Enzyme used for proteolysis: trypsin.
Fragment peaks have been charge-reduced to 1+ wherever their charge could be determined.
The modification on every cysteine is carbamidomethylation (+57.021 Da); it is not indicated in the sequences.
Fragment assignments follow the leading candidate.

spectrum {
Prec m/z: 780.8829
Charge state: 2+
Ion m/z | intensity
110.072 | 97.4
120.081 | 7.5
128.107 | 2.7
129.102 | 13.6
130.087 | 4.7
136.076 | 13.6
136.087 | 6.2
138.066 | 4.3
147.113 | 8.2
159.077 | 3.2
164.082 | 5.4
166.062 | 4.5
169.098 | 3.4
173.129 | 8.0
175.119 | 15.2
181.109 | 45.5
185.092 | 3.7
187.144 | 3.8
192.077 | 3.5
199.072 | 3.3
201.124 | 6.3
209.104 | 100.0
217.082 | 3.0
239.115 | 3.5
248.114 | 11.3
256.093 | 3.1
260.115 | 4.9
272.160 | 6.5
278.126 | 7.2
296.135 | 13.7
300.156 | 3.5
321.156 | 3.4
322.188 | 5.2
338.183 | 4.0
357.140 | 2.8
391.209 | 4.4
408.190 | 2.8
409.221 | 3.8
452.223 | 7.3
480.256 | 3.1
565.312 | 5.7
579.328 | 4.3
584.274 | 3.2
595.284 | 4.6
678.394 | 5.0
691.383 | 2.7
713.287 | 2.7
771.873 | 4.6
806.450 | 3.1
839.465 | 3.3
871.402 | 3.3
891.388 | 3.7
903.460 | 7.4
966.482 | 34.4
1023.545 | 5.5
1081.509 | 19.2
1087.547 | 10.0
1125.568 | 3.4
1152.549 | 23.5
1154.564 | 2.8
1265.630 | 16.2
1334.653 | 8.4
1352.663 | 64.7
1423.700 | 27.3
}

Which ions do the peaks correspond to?
ion	m/z
imm. H	110.07
imm. Y	136.08
internal-AS	159.08
internal-SL-CO	173.13
y1	175.12
a2	181.11
internal-SL	201.12
b2	209.10
internal-ASL	272.16
b3-H2O	278.13
b3	296.14
internal-LAD	300.16
y2-NH3	321.16
y2	338.18
b4-H2O	391.21
b4	409.22
y3	452.22
b5	480.26
y4	565.31
b6	595.28
y5	678.39
precursor-H2O++	771.87
y6	806.45
y7	966.48
y8	1081.51
y9	1152.55
y10	1265.63
y11-H2O	1334.65
y11	1352.66
y12	1423.70

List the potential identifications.
HASLADCQIINYR
Reliability: 99%

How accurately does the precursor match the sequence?
Error -0.1 ppm vs. calculated m/z 780.8830.